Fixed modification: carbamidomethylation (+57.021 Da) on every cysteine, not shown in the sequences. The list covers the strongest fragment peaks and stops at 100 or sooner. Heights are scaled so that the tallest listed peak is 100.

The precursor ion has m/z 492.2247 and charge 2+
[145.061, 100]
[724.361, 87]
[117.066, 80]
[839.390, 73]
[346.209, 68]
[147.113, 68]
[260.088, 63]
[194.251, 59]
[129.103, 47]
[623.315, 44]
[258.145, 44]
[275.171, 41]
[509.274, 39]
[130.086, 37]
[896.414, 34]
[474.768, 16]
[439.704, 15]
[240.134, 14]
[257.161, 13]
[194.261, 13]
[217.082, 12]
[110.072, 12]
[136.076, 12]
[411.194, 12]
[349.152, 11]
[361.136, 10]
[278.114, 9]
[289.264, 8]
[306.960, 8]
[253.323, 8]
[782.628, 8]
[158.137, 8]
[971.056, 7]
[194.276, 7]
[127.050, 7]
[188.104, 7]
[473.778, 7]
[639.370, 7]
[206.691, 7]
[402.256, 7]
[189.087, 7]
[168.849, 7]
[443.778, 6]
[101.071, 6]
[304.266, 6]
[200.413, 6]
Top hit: SGN[+0.9840]TNYAQK
Estimated confidence: high, 99%
Alternatives: none in contention
Error: -0.8 ppm | Explained intensity: 81% | Backbone bonds with an ion: 8 of 8 | From protein: Immunoglobulin heavy variable 1-58 (IGHV1-58, A0A0C4DH39) | Protein positions: 74-82 | Organism: Homo sapiens | Neutral mass: 982.435 Da
Marked peaks: 101.071 [immonium Q], 117.066 [a2], 127.050 [b2-H2O], 129.103 [y1-H2O], 130.086 [y1-NH3], 136.076 [immonium Y], 145.061 [b2], 147.113 [y1], 189.087 [int N[+0.9840]T-CO], 217.082 [int N[+0.9840]T], 257.161 [y2-H2O], 258.145 [y2-NH3], 260.088 [b3], 275.171 [y2], 278.114 [int NY], 346.209 [y3], 349.152 [int NYA], 361.136 [b4], 411.194 [y7-H2O++], 439.704 [y8-H2O++], 509.274 [y4], 623.315 [y5], 724.361 [y6], 839.390 [y7], 896.414 [y8]

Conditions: The origin of the sample is Homo sapiens. Recorded for this sample: material: blood plasma; clinical group: obesity; extract: undepleted plasma digest. For these spectra the fragmentation method was HCD.